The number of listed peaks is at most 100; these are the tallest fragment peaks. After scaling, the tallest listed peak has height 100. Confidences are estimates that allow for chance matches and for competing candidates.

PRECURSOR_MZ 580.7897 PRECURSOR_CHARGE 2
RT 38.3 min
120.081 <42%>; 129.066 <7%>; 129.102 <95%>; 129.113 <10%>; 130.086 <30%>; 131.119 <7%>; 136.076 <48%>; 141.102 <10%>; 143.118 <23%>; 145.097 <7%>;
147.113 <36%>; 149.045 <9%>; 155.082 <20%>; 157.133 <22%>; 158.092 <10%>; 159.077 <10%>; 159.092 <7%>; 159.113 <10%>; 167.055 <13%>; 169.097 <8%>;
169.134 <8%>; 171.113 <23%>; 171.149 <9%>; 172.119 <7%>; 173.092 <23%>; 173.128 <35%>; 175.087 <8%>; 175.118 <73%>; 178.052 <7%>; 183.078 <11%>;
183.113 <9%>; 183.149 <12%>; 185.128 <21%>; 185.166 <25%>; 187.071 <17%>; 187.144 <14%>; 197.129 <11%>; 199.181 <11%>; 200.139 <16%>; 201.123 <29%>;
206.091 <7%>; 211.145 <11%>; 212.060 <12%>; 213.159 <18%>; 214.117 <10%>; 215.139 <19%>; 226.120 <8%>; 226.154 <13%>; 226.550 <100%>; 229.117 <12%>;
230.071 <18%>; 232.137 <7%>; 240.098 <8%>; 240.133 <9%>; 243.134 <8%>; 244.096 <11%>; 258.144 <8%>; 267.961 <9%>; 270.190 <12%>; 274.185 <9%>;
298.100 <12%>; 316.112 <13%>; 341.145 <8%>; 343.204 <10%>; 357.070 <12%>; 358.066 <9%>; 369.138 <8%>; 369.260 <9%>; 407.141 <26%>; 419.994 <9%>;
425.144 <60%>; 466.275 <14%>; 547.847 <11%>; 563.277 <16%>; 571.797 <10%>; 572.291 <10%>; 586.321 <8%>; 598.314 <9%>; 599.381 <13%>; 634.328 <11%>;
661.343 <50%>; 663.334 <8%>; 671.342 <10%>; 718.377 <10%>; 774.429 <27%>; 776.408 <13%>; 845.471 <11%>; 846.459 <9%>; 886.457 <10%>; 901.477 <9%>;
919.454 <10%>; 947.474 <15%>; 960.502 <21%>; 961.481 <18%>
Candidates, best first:
1) EADAIC[Carbamidomethyl]QVVR - very high, 99%
Formula: C47H81N15O17S; Monoisotopic mass: 1159.5656 Da; Precursor mass error: -0.6 ppm; Neutral mass: 1159.565 Da
Marked peaks: 129.113 = immonium R; 158.092 = y1-NH3; 173.092 = a2; 175.118 = y1; 183.078 = b2-H2O; 274.185 = y2; 298.100 = b3-H2O; 316.112 = b3; 369.138 = b4-H2O; 661.343 = y5; 774.429 = y6; 845.471 = y7; 960.502 = y8

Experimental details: Conditions of this sample: material: tomb wall material. The peptides come from proteins digested with trypsin. Acquisition was done on Orbitrap Exploris 480.